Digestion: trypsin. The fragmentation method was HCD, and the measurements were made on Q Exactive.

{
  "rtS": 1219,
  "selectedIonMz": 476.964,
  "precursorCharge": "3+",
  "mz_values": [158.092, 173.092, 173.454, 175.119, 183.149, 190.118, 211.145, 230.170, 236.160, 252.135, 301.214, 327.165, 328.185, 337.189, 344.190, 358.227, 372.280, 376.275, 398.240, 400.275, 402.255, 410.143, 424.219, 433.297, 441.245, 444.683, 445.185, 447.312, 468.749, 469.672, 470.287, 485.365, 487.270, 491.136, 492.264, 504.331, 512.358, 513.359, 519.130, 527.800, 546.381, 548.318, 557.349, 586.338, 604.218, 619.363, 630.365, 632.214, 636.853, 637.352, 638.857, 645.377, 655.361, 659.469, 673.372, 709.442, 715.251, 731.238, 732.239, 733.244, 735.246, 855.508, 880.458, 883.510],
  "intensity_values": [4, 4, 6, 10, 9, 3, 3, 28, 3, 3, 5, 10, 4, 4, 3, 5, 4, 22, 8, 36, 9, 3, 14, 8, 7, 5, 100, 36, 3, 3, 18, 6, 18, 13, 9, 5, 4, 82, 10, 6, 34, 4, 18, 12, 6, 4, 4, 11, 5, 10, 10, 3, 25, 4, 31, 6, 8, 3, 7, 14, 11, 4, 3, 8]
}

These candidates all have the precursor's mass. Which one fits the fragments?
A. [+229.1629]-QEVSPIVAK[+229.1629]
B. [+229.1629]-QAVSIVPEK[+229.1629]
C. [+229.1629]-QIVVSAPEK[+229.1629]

A, which is [+229.1629]-QEVSPIVAK[+229.1629]. Matched b and y ions per candidate: 9 for A, 2 for B and 2 for C.

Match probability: 0.99
Assignments: y1 = 376.275, y2 = 447.312, y3 = 546.381, y4 = 659.469, b1 = 358.227, b2 = 487.270, b3 = 586.338, b4 = 673.372, b6 = 883.510, b4-H2O = 655.361, a4 = 645.377, a6 = 855.508, tag ion = 230.170